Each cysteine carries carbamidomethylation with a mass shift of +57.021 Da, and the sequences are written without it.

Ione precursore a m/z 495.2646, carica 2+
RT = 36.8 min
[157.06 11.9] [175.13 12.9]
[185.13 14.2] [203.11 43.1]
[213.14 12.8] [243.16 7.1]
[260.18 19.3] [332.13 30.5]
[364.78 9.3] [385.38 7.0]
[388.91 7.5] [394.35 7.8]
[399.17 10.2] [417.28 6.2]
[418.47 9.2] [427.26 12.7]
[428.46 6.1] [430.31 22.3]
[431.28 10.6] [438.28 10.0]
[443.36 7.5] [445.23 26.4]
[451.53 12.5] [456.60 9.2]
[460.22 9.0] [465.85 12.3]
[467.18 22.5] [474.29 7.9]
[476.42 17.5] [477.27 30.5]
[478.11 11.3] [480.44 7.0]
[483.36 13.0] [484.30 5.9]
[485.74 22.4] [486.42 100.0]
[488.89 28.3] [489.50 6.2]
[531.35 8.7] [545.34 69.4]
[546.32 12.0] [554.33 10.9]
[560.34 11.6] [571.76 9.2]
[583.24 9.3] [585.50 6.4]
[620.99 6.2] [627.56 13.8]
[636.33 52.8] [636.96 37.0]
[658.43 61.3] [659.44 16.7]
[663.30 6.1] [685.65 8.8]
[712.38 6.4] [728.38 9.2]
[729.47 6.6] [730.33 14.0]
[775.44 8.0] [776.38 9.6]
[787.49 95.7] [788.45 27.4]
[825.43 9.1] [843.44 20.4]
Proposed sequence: SDELDGIIK
Conf.: 99%
Modifications: none
Formula: C42H72N10O17
Calculated monoisotopic mass: 988.5077 Da
Precursor error: +7.0 ppm
Explained intensity: 56%
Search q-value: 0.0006
Measured neutral mass: 988.515 Da
Specificity: one end was not made by the enzyme
Labelled peaks:
260.18  y2
430.31  y4
545.34  y5
658.43  y6
787.49  y7
394.35  y7++
203.11  b2
332.13  b3
445.23  b4
560.34  b5
730.33  b7
843.44  b8
243.16  y2-NH3
385.38  y7-H2O++
185.13  b2-H2O
427.26  b4-H2O
712.38  b7-H2O
825.43  b8-H2O
175.13  a2
417.28  a4
486.42  precursor-H2O++
546.32  y5 M+1
659.44  y6 M+1
788.45  y7 M+1

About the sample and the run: Recorded for this sample: run type: standard; material: synthetic tryptic peptide pool. These are CID spectra acquired on Orbitrap Fusion ETD. Fragment masses are of low resolution, good to about 0.5 m/z. The peptides are synthetic standards.